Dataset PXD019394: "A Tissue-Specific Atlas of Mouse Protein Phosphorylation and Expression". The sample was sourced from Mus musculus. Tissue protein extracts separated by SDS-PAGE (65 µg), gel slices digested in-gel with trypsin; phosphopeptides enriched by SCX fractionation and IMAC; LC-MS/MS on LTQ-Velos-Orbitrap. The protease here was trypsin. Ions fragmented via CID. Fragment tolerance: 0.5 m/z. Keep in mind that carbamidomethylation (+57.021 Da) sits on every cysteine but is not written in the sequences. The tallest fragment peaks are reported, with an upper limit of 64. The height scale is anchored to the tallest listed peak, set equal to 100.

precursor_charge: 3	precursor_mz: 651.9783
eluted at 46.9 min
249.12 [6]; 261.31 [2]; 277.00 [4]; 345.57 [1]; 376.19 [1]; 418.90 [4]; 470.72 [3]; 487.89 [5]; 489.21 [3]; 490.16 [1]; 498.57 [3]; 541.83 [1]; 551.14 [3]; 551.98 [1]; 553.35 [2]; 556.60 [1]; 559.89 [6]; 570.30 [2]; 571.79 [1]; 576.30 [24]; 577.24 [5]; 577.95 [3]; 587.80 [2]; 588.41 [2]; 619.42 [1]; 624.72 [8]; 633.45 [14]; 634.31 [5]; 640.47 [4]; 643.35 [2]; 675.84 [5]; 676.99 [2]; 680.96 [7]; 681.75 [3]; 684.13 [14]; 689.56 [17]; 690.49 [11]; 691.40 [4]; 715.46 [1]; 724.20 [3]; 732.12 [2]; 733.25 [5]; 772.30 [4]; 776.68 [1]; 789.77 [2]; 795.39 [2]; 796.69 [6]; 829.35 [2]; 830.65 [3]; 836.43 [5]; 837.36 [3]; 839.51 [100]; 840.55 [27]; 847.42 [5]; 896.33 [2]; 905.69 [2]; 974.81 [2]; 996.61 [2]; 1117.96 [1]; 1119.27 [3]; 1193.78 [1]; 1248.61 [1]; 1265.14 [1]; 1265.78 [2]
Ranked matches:
1. YLSSHPCICFISIDNK: 99%
Mods: only the fixed ones; Elemental formula: C86H132N22O26S2; Calculated monoisotopic mass: 1952.9125 Da; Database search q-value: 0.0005; Protein: Renalase (Rnls, A7RDN6); Protein positions: 214-229; Protein's organism: Mus musculus; Stretches of unproven order: Y1-L2, S3-H5, P6-C9, I13-D14, N15-K16
Marked peaks: {"839.51": "y14(2+)", "576.30": "y5", "689.56": "y6", "684.13": "y11(2+)", "633.45": "b10(2+)", "624.72": "b10-18(2+) or b10-17(2+)", "680.96": "b11-18(2+)", "249.12": "a2", "836.43": "y7", "577.24": "y5 M+1", "733.25": "b12(2+)", "847.42": "b14(2+)", "418.90": "y7(2+)", "277.00": "b2", "470.72": "b8-18(2+)", "837.36": "y7 M+1", "489.21": "y4", "588.41": "b5", "570.30": "b5-18", "261.31": "y2"}